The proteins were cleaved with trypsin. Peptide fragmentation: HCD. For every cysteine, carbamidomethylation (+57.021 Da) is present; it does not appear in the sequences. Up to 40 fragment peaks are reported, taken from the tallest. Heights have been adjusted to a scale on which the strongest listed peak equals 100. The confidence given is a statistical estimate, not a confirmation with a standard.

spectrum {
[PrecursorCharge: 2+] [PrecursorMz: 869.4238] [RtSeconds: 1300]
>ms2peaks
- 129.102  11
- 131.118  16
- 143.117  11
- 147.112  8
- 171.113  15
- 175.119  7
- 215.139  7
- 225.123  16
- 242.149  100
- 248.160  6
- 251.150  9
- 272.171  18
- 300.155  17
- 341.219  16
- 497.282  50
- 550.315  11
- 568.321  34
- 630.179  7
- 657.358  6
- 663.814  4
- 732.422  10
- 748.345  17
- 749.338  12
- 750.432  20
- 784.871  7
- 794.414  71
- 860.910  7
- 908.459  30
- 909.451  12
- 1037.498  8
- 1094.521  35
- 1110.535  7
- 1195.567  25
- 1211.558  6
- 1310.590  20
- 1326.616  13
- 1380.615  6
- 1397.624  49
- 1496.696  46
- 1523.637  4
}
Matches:
#1 IQVSDTGENPEAPQPR (confidence 0.99)
Mods: none
Formula: C72H116N22O28
Error: +0.1 ppm
Residues whose order the peaks leave open: I1-Q2, P10-E11, P13-Q14
Interpreted peaks:
m/z 175.119: y_1
m/z 225.123: b_2-NH3
m/z 242.149: b_2
m/z 272.171: y_2
m/z 341.219: b_3
m/z 497.282: y_4
m/z 568.321: y_5
m/z 794.414: y_7
m/z 860.910: prec-NH3++
m/z 908.459: y_8
m/z 1037.498: y_9
m/z 1094.521: y_10
m/z 1195.567: y_11
m/z 1310.590: y_12
m/z 1397.624: y_13
m/z 1496.696: y_14